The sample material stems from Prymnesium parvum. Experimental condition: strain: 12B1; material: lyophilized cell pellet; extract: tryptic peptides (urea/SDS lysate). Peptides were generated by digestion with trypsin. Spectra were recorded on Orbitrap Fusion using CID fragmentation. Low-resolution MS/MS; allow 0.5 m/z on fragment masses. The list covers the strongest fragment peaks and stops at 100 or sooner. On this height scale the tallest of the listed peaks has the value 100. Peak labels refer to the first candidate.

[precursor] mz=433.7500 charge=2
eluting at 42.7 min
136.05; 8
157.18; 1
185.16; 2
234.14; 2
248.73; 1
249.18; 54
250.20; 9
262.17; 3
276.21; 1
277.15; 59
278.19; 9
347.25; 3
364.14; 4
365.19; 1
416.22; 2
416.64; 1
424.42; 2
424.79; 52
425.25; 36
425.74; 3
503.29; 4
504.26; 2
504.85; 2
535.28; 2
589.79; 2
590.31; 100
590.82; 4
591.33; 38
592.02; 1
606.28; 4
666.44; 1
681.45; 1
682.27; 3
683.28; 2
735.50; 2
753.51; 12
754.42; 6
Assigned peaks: 234.14 y2; 347.25 y3; 503.29 y5; 590.31 y6; 753.51 y7; 277.15 b2; 364.14 b3; 249.18 a2; 424.79 precursor-H2O(2+); 136.05 imm(Y); 365.19 b3 13C; 504.26 y5 13C; 754.42 y7 13C
Possible sequences:
* IYSGVLSK (confident, 99%)
Calculated mass: 865.4909 Da | Error: -6.3 ppm | Share of listed intensity explained: 70% | Cleavages seen: 5 of 7 | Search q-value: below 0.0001 | Source protein: Elongation factor G, mitochondrial (AB1Y20_018952, A0AB34JSS2) | Species: Prymnesium parvum | Order taken from the database: G4-V5, S7-K8